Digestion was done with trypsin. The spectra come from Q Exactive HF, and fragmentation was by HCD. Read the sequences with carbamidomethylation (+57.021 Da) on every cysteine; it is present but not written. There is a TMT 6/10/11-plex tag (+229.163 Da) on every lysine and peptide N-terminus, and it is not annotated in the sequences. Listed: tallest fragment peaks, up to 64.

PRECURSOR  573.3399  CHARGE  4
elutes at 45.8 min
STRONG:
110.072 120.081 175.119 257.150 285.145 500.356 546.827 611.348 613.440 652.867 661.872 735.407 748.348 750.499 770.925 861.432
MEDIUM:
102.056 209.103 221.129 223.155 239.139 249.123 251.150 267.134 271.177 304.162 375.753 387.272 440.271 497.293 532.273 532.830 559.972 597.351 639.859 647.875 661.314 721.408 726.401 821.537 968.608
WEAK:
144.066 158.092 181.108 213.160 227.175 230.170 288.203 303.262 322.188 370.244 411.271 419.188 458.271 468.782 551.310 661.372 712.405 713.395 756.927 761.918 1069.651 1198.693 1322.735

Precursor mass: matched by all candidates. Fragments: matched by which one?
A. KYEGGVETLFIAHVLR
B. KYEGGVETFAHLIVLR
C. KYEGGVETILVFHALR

The answer is KYEGGVETFAHLIVLR, option B. Matched b and y ions stand at 16 for A, 22 for B and 16 for C.

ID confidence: 99%
Marked peaks: 110.072 Imm-H; 613.440 y5; 500.356 y4; 661.872 b8++; 770.925 b10++; 611.348 b7++; 120.081 Imm-F; 735.407 b9++; 652.867 b8-H2O++; 750.499 b2; 175.119 y1; 546.827 b6++; 375.753 b2++; 821.537 y7; 726.401 b9-H2O++; 387.272 y3; 497.293 b5++; 559.972 b11+++; 223.155 int HL-CO; 271.177 y2-NH3; 251.150 int HL; 102.056 Imm-E; 440.271 b3++; 209.103 int AH; 221.129 int TF-CO; 249.123 int TF; 968.608 y8; 288.203 y2; 1069.651 y9; 158.092 y1-NH3; 411.271 y7++; 370.244 y3-NH3; 181.108 int AH-CO; 213.160 int IV; 1198.693 y10; 322.188 int AHL; 761.918 b10-H2O++; 468.782 b4++; 1322.735 b8; 230.170 intact tag; 227.175 int LI